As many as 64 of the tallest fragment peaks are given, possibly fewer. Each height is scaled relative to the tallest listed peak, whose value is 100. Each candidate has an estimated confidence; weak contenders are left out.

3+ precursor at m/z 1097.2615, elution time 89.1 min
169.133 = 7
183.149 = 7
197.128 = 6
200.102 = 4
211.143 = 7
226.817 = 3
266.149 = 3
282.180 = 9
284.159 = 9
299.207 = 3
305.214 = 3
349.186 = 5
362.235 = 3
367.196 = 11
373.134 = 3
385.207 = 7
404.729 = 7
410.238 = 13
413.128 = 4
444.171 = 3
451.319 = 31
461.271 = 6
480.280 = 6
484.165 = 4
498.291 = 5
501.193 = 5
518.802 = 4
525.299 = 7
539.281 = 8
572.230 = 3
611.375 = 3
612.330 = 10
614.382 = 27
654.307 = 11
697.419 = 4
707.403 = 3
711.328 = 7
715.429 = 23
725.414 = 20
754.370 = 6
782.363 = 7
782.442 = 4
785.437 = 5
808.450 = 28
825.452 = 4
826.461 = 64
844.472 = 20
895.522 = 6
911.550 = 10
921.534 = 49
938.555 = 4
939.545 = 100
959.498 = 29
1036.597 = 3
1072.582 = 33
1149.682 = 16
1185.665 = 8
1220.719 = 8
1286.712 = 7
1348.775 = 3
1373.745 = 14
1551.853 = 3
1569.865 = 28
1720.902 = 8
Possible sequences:
- (+304.21)-GYSLTIPIAQEDGAPVSTILDETYK(+304.21) (prob. 0.99)
PTMs: a TMTpro tag on the N-terminus and a TMTpro tag on K25
Calculated monoisotopic mass: 3288.7626 Da
Precursor error: +0.0 ppm
Cleavages seen: 20 of 24
Residues the ladder does not order: E11-A14, P15-V16
Labelled peaks:
mz,ion
939.545,b6
826.461,b5
921.534,b6-H2O
1072.582,y6
451.319,y1
959.498,y5
1569.865,y11
808.450,b5-H2O
614.382,y2
715.429,y3
844.472,y4
725.414,b4
1149.682,b8
1373.745,y9
410.238,int PIAQ
654.307,int PIAQED
911.550,a6
612.330,b3
284.159,int PVS
282.180,int PIA
1185.665,y7
539.281,int PIAQE
1220.719,b9
1720.902,b14
183.149,int IP-CO
169.133,int PV-CO
211.143,int IP
525.299,b2
385.207,int PVST
1286.712,y8
197.128,int PV
785.437,y11(2+)
498.291,int PVSTI
200.102,int AQ
697.419,y3-H2O
1036.597,b7
611.375,int PVSTIL
1551.853,y11-H2O
444.171,int AQED
266.149,int PVS-H2O
373.134,int QED
707.403,b4-H2O
1348.775,b10
305.214,tag ion
362.235,b1

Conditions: Digestion enzyme: trypsin. The data come from Orbitrap Fusion Lumos.